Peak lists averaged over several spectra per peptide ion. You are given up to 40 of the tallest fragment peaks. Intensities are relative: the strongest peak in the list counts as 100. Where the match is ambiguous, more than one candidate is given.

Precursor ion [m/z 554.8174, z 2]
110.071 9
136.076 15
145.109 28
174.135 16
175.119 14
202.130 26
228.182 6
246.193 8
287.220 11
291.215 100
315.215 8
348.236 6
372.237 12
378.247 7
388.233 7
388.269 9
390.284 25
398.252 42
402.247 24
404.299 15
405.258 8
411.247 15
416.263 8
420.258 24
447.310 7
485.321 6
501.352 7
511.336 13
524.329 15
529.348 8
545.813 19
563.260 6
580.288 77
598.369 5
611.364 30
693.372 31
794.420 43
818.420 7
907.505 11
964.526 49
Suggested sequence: [iTRAQ4plex]-GITIC[Carbamidomethyl]EK[iTRAQ4plex] (99%)
Modifications: an iTRAQ 4-plex tag on the N-terminus, carbamidomethylation on C5 and an iTRAQ 4-plex tag on K7
Theoretical neutral mass: 1107.6202 Da
Explained intensity: 67%
Bonds covered: 6 of 6
Order not shown by the fragments: none
Peak identities: 291.215 is y1, 580.288 is y3, 794.420 is y5, 398.252 is b3-H2O, 693.372 is y4, 145.109 is tag ion, 202.130 is b1, 402.247 is y2-H2O, 420.258 is y2, 545.813 is precursor-H2O²⁺, 174.135 is a1, 511.336 is b4-H2O, 287.220 is a2, 907.505 is y6, 388.269 is a3, 315.215 is b2, 529.348 is b4, 416.263 is b3, 818.420 is b6, 501.352 is a4, 563.260 is y3-NH3

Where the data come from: Source species: Plasmodium falciparum. Peptide fragmentation: HCD.